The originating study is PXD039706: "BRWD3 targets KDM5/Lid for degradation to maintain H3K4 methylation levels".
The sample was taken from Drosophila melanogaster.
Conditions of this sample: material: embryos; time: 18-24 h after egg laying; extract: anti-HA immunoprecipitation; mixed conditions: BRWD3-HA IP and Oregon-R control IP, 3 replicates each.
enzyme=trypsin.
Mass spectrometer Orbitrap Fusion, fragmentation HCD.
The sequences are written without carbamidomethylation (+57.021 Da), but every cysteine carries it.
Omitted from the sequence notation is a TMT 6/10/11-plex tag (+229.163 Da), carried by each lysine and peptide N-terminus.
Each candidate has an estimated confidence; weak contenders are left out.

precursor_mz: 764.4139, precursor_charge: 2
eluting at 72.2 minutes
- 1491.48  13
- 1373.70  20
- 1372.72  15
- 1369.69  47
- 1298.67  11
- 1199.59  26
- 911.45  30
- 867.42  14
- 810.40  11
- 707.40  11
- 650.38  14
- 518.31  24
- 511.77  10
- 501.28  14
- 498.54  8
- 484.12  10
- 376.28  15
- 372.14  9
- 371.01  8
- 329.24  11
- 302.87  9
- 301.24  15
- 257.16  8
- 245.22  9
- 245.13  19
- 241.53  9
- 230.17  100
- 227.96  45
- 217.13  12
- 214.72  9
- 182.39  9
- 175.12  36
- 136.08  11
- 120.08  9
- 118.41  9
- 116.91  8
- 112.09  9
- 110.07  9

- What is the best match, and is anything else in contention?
  1. VSSFCTVPFVR: 0.99

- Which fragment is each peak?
  y1+ = 175.12, y4+ = 518.31, y10+ = 1199.59, b1+ = 329.24, b4+ = 650.38, b5+ = 810.40, b6+ = 911.45, y2-NH3+ = 257.16, y4-NH3+ = 501.28, a1+ = 301.24, R-NH3 immonium = 112.09, F immonium = 120.08, whole tag = 230.17

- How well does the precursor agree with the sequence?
  Calculation gives m/z 764.4132, hence an error of +0.9 ppm.

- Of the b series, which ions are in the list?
  b1, b4, b5 and b6.

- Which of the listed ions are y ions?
  y1, y4 and y10.